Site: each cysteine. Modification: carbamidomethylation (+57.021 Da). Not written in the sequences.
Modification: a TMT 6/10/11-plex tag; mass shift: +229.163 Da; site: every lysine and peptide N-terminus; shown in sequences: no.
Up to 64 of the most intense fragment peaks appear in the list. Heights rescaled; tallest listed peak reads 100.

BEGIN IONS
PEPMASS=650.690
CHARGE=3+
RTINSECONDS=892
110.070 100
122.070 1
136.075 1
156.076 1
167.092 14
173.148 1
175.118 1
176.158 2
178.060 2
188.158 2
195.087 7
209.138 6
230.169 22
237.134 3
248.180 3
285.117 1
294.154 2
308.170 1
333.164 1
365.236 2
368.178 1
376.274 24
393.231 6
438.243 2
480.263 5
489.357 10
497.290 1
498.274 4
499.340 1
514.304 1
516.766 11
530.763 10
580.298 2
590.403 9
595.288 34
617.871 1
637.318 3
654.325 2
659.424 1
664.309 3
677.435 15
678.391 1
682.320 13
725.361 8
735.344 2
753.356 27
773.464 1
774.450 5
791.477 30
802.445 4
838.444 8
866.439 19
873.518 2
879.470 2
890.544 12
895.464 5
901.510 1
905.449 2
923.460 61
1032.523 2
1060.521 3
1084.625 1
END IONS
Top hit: YSN(+0.98)SALGHVNSTIK [99%]
Modifications: deamidation on N3 | Molecular formula: C80[13C]8H142N20[15N]2O27 | Share of listed intensity explained: 92% | Bond coverage: 13 of 13 | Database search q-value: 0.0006 | Observed mass: 1949.048 Da | Stretches of unproven order: none
Identified fragments:
- y1, 376.274
- y2, 489.357
- y3, 590.403
- y4, 677.435
- y5, 791.477
- y6, 890.544
- y7^2, 514.304
- y8, 1084.625
- y11^2, 678.391
- b1, 393.231
- b2, 480.263
- b3, 595.288
- b4, 682.320
- b5, 753.356
- b6, 866.439
- b7, 923.460
- b8, 1060.521
- b8^2, 530.763
- b9^2, 580.298
- b10^2, 637.318
- y4-H2O, 659.424
- y5-H2O, 773.464
- y5-NH3, 774.450
- y6-NH3, 873.518
- b4-H2O, 664.309
- b5-H2O, 735.344
- b7-H2O, 905.449
- a1, 365.236
- a4, 654.325
- a5, 725.361
- a6, 838.444
- a7, 895.464
- a8, 1032.523
- int(GH-CO), 167.092
- int(GH), 195.087
- int(HV-CO), 209.138
- int(HV), 237.134
- int(GHV), 294.154
- int(LGH), 308.170
- H immonium, 110.070
- Y immonium, 136.075
- intact tag, 230.169

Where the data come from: Proteins were digested with trypsin. The peptide ions were fragmented by HCD.